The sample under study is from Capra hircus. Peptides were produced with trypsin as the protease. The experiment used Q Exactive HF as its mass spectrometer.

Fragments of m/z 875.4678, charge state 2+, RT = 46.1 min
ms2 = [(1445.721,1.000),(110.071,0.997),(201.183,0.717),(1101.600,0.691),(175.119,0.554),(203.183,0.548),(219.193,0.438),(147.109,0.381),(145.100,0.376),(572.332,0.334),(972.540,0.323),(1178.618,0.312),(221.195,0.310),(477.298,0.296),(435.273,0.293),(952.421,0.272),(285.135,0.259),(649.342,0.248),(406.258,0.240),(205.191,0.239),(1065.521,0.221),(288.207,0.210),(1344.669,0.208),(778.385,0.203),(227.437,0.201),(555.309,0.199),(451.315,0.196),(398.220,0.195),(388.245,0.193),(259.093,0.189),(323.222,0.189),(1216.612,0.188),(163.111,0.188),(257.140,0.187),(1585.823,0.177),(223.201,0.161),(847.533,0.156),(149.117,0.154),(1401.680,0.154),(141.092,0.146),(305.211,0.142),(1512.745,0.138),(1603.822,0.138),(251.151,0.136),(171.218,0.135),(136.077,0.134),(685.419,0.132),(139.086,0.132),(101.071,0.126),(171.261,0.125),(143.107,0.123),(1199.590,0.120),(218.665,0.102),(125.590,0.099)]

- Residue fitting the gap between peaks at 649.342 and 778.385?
  The step is 129.043; glutamate (E) has residue mass 129.043 and matches it.

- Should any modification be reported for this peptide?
  Yes, an iTRAQ 8-plex tag on the N-terminus and propionamide on C5.

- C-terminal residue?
  Arginine, i.e. R.

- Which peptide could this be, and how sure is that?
  [iTRAQ8plex]-TQDEC[Propionamide]ILHFLR
Certainty: 90%

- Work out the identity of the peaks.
  b9-17 1445.72
Imm-H 110.07
y8 1101.60
y1 175.12
y4 572.33
y7 972.54
b7 1178.62
y3 435.27
b5 952.42
int HF 285.14
b3 649.34
b1 406.26
b6 1065.52
y2 288.21
y10 1344.67
b4 778.39
y4-17 555.31
int LHF 398.22
y9 1216.61
int HF-28 257.14
intact tag 305.21
int LH 251.15
y5 685.42
Imm-Q 101.07
y9-17 1199.59

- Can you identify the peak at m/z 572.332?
  The peak at m/z 572.332 is the ion y4, which here means the last 4 residues (HFLR), charge 1+.

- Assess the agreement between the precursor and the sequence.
  That is an error of +1.4 ppm, since the calculated m/z is 875.4666.

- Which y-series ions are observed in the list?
  y1, y2, y3, y4, y5, y7, y8, y9 and y10.